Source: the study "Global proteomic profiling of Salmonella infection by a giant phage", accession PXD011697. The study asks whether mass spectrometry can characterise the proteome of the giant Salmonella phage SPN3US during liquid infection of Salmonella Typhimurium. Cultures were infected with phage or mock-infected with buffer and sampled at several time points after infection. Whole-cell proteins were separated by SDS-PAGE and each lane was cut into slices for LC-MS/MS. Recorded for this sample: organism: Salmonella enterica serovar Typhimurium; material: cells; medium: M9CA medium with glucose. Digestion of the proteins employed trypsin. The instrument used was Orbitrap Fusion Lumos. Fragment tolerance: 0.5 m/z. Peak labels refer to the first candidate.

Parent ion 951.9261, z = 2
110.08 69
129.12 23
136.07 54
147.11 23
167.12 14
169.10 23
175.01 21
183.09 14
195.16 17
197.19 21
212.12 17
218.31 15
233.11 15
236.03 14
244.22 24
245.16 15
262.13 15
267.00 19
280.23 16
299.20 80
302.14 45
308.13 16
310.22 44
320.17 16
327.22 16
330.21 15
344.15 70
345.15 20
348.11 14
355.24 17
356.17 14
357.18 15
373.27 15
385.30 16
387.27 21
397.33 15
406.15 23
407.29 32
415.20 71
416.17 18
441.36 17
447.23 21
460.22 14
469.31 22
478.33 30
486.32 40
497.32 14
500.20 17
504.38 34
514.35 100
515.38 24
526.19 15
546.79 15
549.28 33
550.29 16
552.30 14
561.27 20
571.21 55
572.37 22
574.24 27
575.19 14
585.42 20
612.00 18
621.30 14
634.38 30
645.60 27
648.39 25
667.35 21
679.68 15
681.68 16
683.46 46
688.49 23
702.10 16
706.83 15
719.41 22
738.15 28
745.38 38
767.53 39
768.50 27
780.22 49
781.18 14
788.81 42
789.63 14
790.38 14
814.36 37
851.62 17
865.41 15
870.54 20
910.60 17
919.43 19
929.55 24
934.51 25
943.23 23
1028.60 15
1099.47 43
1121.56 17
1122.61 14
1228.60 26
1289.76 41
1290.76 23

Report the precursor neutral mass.
With 1.00728 as the proton mass, (m/z − 1.00728) × 2 = 1901.838 Da.

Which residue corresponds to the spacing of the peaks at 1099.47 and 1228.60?
Subtraction gives 129.13, which matches the residue mass of glutamate (E) (129.04).

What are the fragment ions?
[(147.11, "y1 +K"), (310.22, "y2 +Y"), (447.23, "y3 +H"), (504.38, "y4 +G"), (667.35, "y5 +Y"), (814.36, "y6 +F"), (929.55, "y7 +D"), (1028.60, "y8 +V"), (1099.47, "y9 +A"), (1228.60, "y10 +E"), (683.46, "y11(2+) +H"), (788.81, "y13(2+) +PN"), (327.22, "b2 +YY"), (129.12, "y1-H2O"), (486.32, "y4-H2O"), (406.15, "b3-H2O"), (299.20, "a2"), (943.23, "prec-H2O(2+)"), (110.08, "immonium H")]

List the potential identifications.
YYPNHEAVDFYGHYK (prob. 99%)

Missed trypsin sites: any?
None present.

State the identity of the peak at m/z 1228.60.
m/z 1228.60: y10, the last 10 residues (EAVDFYGHYK), charge 1+.